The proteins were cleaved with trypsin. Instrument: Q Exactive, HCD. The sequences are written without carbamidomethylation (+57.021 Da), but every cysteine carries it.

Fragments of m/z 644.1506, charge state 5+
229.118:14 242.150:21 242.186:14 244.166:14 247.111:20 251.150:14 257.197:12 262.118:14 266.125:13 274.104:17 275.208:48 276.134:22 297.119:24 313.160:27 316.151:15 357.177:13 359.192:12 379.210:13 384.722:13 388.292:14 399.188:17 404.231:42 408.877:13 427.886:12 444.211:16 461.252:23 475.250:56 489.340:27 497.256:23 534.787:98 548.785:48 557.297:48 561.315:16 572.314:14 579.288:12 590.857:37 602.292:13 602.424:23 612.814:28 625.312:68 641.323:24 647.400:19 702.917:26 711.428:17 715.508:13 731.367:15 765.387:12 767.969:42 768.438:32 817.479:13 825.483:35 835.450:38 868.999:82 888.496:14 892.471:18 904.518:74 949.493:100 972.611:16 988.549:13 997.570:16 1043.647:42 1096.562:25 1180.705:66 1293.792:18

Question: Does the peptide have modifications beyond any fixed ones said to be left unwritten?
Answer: Affirmative: oxidation on M2.

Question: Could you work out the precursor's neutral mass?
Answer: Neutral mass = 5 × (m/z − 1.00728) = 3215.717 Da.

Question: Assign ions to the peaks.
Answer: 275.21 is y2 | 388.29 is y3 | 489.34 is y4 | 602.42 is y5 | 715.51 is y6 | 972.61 is y8 | 1043.65 is y9 | 1180.71 is y10 | 590.86 is y10^2 | 1293.79 is y11 | 647.40 is y11^2 | 711.43 is y12^2 | 767.97 is y13^2 | 825.48 is y14^2 | 869.00 is y15^2 | 904.52 is y16^2 | 572.31 is y26^5 | 247.11 is b2 | 497.26 is b4 | 625.31 is b5 | 313.16 is b5^2 | 835.45 is b7 | 892.47 is b8 | 949.49 is b9 | 475.25 is b9^2 | 1096.56 is b10 | 548.79 is b10^2 | 612.81 is b11^2 | 641.32 is b12^2 | 257.20 is y2-H2O | 702.92 is y12-NH3^2 | 988.55 is y18-NH3^2 | 561.32 is b5-CH4SO | 229.12 is DI internal | 242.15 is IQ internal | 242.19 is IK internal | 251.15 is IH internal | 262.12 is GGF internal | 266.13 is HQ internal | 274.10 is ASD internal | 276.13 is FQ internal | 316.15 is SDI internal | 357.18 is DIQ internal | 379.21 is IHQ internal | 444.21 is SDIQ internal

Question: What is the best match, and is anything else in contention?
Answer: VM(ox)IHQPLGGFQGQASDIQIHAQEILTIKK (0.99)